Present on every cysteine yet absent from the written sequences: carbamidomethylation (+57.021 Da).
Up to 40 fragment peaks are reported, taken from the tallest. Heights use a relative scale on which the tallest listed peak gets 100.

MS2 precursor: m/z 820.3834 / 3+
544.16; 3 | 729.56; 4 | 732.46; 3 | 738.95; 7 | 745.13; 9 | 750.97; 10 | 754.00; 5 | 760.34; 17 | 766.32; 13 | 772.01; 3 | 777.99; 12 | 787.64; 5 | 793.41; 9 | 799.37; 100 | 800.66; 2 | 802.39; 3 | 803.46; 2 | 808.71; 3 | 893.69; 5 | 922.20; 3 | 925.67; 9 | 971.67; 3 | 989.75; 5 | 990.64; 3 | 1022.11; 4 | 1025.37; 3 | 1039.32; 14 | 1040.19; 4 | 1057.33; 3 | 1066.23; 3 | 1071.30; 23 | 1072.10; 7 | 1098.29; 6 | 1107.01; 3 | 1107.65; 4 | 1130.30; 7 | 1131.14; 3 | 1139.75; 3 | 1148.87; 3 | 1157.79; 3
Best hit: VTSETVVRVPM(+15.99)M(+15.99)SREDQYHY
Match confidence: fairly high
Mods: oxidation on M11 and oxidation on M12; Formula: C104H163N29O36S2; Theoretical neutral mass: 2458.1257 Da; Precursor mass error: +1.1 ppm; Bonds covered: 6 of 19; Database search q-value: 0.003; Protein: Plasma serine protease inhibitor (SERPINA5, P05154); Location: 225-244; Neutral mass: 2458.128 Da
Fragment matches: 745.13 -> y11++ | 922.20 -> y14++ | 1022.11 -> y16++ | 925.67 -> b16++ | 1071.30 -> b18++ | 1139.75 -> b19++ | 760.34 -> b19+++

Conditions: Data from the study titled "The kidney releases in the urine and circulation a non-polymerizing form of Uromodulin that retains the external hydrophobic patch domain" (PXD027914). Species sampled: Homo sapiens. Sample conditions: method: Orbitrap Fusion Lumos, chymotrypsin digest, CID. Cleaved with chymotrypsin. Fragmented by CID. Fragment masses are of low resolution, good to about 0.5 m/z.